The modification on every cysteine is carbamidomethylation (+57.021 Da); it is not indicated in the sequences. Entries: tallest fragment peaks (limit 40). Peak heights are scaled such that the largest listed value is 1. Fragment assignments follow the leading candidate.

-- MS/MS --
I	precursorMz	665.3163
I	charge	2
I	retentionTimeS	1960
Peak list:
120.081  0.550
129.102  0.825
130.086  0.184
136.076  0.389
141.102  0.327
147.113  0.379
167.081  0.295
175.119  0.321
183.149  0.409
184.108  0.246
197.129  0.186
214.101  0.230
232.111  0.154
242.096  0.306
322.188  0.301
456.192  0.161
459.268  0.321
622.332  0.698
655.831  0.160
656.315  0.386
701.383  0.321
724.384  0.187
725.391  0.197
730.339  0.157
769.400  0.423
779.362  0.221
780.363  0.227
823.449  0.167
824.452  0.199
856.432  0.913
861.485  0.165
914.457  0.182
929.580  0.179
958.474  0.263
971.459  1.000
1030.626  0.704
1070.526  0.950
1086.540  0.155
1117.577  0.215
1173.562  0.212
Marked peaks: 175.12 (y1); 459.27 (y4); 622.33 (y5); 769.40 (y6); 856.43 (y7); 971.46 (y8); 1070.53 (y9); 242.10 (b2-H2O); 456.19 (b4-H2O); 232.11 (a2); 656.32 (parent-H2O++); 120.08 (imm F); 136.08 (imm Y)
Leading candidate: QMVDSFYANVR
Assignment confidence: very high
Modified residues: none
Formula: C58H88N16O18S
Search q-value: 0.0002
Species: Flavobacterium johnsoniae
Precursor neutral mass: 1328.618 Da
Residues whose order the peaks leave open: Q1-M2, A8-V10

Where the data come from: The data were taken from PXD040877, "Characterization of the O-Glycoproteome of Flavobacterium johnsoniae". Species sampled: Flavobacterium johnsoniae UW101. The sample: strain: UW101; extract: SDS-PAGE gel bands, trypsin digest. Enzyme used for proteolysis: trypsin. Note that the instrument was Orbitrap Fusion Lumos.